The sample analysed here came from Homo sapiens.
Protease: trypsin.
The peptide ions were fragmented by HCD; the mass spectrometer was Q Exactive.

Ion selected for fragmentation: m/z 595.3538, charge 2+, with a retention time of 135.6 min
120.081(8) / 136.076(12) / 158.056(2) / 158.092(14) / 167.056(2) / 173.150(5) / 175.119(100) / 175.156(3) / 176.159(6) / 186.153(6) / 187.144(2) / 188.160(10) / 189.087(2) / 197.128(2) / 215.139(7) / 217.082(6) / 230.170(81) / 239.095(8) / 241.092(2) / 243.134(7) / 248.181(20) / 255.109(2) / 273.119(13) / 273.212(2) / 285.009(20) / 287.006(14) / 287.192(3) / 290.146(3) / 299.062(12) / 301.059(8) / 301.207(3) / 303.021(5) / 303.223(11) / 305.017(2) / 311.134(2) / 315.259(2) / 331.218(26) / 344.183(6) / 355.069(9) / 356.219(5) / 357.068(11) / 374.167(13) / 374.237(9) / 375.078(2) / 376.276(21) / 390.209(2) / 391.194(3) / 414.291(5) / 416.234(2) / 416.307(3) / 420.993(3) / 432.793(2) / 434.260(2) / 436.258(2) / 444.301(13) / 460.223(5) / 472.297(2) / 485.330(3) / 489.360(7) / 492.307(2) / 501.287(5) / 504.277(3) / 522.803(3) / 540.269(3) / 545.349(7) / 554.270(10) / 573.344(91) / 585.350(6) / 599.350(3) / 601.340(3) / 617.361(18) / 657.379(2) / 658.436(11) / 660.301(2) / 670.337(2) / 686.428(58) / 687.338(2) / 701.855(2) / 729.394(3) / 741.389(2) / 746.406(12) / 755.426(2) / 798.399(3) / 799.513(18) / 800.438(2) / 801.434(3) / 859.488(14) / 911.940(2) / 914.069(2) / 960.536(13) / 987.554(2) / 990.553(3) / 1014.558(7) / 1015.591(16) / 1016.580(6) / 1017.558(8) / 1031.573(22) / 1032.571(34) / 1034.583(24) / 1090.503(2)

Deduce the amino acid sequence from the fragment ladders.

Converting the precursor at m/z 595.3538 (2+) to neutral mass gives 1188.693 Da.

y ladder (C-terminus first), start = water + proton (19.018):
y1 175.119: +156.101 = R
y2 290.146: +115.027 = D
y3 391.194: +101.048 = T
y4 504.277: +113.083 = L/I
y5 617.361: +113.084 = L/I
y6 746.406: +129.045 = E
y7 859.488: +113.082 = L/I
Intact peptide (MH+) less the final y ion: 330.21 = T with the terminal +229.16

The b series is read from the N-terminus and starts from a proton (1.007):
b1 331.218: +330.211 = T with the terminal +229.16
b2 444.301: +113.083 = L/I
b3 573.344: +129.043 = E
b4 686.428: +113.084 = L/I
b5 799.513: +113.085 = L/I
b7 1015.591: +216.078 = a gap (could be D + T, or E + S, in either order)
From the final b ion to the whole peptide (MH+ minus water): 156.10 = R

Answer: the peptide is [TMT6plex]-TIEIITDR, with calculated mass 1188.692 Da. Telling L from I takes more than these masses.

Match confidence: high
Peaks accounted for: y1 (175.119), y2 (290.146), y3 (391.194), y4 (504.277), y5 (617.361), y6 (746.406), y7 (859.488), b1 (331.218), b2 (444.301), b3 (573.344), b4 (686.428), b5 (799.513), b7 (1015.591), y1-NH3 (158.092), y2-NH3 (273.119), y3-NH3 (374.167), y5-H2O (599.350), a1 (303.223), a2 (416.307), a3 (545.349), a4 (658.436), int(IT-CO) (187.144), int(TD-CO) (189.087), int(IT-H2O) (197.128), int(IT) (215.139), int(TD) (217.082), int(IE) (243.134), int(IEI) (356.219), cleaved tag (230.170)